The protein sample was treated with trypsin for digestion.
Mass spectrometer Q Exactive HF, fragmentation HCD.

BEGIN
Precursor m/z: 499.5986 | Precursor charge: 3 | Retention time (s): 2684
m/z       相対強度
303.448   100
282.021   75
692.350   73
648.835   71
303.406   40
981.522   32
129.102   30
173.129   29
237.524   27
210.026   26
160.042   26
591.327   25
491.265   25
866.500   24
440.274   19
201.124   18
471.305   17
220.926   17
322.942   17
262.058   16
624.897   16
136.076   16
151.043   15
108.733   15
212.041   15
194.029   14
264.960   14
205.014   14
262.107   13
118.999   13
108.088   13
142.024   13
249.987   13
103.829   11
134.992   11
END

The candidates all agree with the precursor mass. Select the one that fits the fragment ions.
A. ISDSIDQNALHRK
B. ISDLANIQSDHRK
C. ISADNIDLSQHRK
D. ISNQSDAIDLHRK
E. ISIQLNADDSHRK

A: ISDSIDQNALHRK. How many b and y ions match? 8 for A, 5 for B, 4 for C, 4 for D and 4 for E.

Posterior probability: 99%
What each peak is:
129.102,y1-H2O
173.129,a2
201.124,b2
440.274,y3
491.265,y8²⁺
591.327,y10²⁺
648.835,y11²⁺
692.350,y12²⁺
866.500,y7
981.522,y8